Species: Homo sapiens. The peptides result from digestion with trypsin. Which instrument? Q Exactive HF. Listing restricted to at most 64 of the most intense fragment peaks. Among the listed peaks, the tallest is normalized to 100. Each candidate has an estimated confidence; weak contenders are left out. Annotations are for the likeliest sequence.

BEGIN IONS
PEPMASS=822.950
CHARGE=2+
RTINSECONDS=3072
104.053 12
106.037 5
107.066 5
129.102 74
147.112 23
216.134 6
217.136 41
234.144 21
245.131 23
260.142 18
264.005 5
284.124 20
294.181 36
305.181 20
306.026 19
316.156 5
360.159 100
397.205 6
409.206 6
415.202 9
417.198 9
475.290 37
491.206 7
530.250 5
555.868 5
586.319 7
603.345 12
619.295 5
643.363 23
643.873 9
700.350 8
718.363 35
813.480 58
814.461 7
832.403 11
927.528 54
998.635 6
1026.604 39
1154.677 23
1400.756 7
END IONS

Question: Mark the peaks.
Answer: 104.053 imm. M; 129.102 y(1)-H2O; 147.112 y(1); 216.134 y(2)-H2O; 217.136 a(2); 234.144 y(2); 245.131 b(2); 260.142 internal MK; 305.181 y(3); 360.159 b(3); 475.290 y(5); 491.206 b(4); 586.319 y(6)-NH3; 603.345 y(6); 619.295 b(5); 643.363 y(12)^2+; 700.350 b(6)-H2O; 718.363 b(6); 813.480 y(8); 832.403 b(7); 927.528 y(9); 1026.604 y(10); 1154.677 y(11); 1400.756 y(13)

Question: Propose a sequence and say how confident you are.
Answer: MLDMKVNPIQGLASK
How sure: very likely

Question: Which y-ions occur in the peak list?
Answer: y1, y2, y3, y5, y6, y8, y9, y10, y11, y12 and y13.

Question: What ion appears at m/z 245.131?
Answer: m/z 245.131, ion b(2), the first 2 residues (ML), charge 1+.

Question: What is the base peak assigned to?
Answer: That's b(3) at m/z 360.159, in other words the first 3 residues (MLD), charge 1+.